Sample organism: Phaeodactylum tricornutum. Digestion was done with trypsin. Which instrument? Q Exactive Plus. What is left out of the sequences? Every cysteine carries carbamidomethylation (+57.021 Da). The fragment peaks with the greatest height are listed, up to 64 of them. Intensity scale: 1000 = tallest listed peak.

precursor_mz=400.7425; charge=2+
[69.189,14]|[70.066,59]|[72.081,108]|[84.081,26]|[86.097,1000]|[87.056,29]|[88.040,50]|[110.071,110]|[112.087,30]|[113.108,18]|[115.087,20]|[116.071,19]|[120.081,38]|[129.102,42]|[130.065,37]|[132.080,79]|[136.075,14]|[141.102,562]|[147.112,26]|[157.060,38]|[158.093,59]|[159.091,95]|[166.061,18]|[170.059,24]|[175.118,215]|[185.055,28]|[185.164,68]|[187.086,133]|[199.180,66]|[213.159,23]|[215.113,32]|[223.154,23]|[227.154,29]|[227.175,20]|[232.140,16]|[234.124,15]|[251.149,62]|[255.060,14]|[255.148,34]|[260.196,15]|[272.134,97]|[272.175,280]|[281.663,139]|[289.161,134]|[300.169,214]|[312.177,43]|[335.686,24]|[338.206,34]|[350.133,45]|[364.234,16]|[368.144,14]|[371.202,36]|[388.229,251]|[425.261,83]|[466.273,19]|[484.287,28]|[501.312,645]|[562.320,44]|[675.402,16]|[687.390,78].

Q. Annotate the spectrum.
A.
175.12	y1 +R
232.14	y2 +G
289.16	y3 +G
388.23	y4 +V
501.31	y5 +L
687.39	y6 +W
300.17	b2 +LW
158.09	y1-17
215.11	y2-17
272.13	y3-17
371.20	y4-17
484.29	y5-17
335.69	y6-17^2+
272.18	a2
185.16	int. LV-28
213.16	int. LV
72.08	V immonium
86.10	L/I immonium
112.09	R-17 immonium
159.09	W immonium

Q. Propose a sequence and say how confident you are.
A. LWLVGGR [0.99]